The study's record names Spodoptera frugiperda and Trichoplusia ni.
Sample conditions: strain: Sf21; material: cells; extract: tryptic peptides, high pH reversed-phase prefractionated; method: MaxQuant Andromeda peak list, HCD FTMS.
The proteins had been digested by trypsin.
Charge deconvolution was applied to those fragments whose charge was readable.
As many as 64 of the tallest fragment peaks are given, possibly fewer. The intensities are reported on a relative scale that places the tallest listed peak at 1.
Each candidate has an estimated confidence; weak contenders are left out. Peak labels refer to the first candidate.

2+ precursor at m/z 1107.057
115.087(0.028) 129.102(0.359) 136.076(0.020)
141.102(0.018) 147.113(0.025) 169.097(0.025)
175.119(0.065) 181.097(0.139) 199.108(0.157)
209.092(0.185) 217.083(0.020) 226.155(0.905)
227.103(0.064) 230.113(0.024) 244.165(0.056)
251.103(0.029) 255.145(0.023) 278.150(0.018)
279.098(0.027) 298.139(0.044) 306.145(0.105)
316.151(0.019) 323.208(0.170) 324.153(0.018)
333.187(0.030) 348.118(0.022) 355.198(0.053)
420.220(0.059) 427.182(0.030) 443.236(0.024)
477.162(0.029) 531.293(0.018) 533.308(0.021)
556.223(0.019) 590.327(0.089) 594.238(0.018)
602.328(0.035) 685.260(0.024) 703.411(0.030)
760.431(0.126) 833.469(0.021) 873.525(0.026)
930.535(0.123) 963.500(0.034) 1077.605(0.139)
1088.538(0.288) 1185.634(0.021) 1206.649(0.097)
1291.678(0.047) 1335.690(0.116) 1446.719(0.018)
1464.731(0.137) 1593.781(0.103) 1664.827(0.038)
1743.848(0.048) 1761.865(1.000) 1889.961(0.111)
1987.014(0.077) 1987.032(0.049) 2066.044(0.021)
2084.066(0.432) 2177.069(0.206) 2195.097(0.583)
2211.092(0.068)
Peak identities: 175.119 = y1 +R, 333.187 = y3 +GT, 420.220 = y4 +S, 533.308 = y5 +L, 590.327 = y6 +G, 703.411 = y7 +L, 760.431 = y8 +G, 930.535 = y10 +GL, 1077.605 = y11 +F, 1206.649 = y12 +E, 1335.690 = y13 +E, 1464.731 = y14 +E, 1593.781 = y15 +E, 1664.827 = y16 +A, 1761.865 = y17 +P, 1889.961 = y18 +K, 1987.014 = y19 +P, 2084.066 = y20 +P, 227.103 = b2 +EP, 324.153 = b3 +P, 1446.719 = y14-H2O, 1743.848 = y17-H2O, 2066.044 = y20-H2O, 209.092 = b2-H2O, 306.145 = b3-H2O, 531.293 = b5-H2O, 602.328 = b6-H2O, 199.108 = a2, 141.102 = internal PA-CO, 169.097 = internal PA, 226.155 = internal PK, 298.139 = internal PAE, 323.208 = internal PPK, 427.182 = internal PAEE, 556.223 = internal PAEEE
ID: EPPKPAEEEEFGLGLGLSGTR (0.99)
Mods: none; Matched intensity: 67%; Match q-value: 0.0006; Observed mass: 2212.099 Da; Order not fixed by the main ion series: G12-L13, G19-T20